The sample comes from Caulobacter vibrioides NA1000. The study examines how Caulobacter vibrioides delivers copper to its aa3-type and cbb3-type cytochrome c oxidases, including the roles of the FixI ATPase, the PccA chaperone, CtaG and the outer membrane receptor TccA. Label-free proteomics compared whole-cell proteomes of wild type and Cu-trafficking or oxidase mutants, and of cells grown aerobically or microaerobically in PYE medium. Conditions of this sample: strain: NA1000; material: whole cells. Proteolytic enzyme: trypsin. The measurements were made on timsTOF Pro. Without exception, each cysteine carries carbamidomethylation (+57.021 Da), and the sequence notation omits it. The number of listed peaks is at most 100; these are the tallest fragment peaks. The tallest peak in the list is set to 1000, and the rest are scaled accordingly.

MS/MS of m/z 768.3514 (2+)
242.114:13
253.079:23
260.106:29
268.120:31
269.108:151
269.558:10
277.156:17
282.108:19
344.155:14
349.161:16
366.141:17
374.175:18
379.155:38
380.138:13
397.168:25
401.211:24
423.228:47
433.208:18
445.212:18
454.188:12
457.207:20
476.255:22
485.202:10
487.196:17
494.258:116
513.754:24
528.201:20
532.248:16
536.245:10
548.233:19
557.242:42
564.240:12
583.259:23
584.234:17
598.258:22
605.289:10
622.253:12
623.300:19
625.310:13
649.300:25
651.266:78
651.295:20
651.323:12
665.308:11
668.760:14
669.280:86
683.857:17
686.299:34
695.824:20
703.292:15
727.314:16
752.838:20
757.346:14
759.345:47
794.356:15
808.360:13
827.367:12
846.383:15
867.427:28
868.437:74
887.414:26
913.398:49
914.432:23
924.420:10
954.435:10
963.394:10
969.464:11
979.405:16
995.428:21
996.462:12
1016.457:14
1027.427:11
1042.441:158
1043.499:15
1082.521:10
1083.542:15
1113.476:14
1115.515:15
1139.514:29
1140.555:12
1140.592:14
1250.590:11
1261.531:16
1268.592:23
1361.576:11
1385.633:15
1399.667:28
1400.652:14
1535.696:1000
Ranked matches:
1) HMQGGASPFEAFEK - near certain
Theoretical neutral mass: 1534.6875 Da
Protein match: Signal peptide peptidase A (sppA, A0A0H3C8B4)
Position in protein: 529-542
Precursor neutral mass: 1534.688 Da
Explained peaks: 423.228 = y3, 494.258 = y4, 623.300 = y5, 867.427 = y7, 1082.521 = y10, 1139.514 = y11, 269.108 = b2, 397.168 = b3, 454.188 = b4, 669.280 = b7, 913.398 = b9, 457.207 = b9(2+), 1042.441 = b10, 1113.476 = b11, 557.242 = b11(2+), 476.255 = y4-18, 605.289 = y5-18, 1250.590 = y12-17, 379.155 = b3-18, 380.138 = b3-17, 564.240 = b6-18, 651.266 = b7-18, 548.233 = b11-18(2+), 622.253 = b12-17(2+), 686.299 = b13-18(2+), 759.345 = parent-18(2+), 1535.696 = parent, 374.175 = internal-PFE, 445.212 = internal-PFEA